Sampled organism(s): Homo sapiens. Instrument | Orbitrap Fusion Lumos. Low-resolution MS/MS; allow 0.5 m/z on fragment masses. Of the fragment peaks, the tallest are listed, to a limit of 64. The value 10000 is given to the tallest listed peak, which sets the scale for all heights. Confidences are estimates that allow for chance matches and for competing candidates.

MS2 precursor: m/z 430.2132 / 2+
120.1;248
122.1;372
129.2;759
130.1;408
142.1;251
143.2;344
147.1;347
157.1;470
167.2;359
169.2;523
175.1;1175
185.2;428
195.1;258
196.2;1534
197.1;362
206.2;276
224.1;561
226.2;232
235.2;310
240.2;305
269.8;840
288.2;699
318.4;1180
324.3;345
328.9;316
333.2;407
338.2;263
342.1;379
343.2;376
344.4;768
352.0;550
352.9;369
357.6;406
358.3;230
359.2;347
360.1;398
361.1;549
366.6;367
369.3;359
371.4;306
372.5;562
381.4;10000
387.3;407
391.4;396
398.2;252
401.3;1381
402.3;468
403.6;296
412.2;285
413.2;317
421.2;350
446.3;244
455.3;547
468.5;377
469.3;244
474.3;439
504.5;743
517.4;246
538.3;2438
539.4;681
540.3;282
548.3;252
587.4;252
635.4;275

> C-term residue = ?
R, that is, arginine.

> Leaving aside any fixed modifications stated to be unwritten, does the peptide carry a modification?
The answer is yes: phosphorylation on S2.

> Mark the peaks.
y1 +R = 175.1; y2 +L = 288.2; y3 +L = 401.3; y4 +H = 538.3; y4++ = 269.8; y5 +P = 635.4; y5++ = 318.4; b3-H3PO4 = 224.1; b4-H3PO4 = 361.1; b5-H3PO4 = 474.3; b6-H3PO4 = 587.4; prec-H3PO4++ = 381.4; y3 isotope = 402.3; y4 isotope = 539.4

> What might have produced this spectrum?
1. GS(ph)PHLLR, probability 99%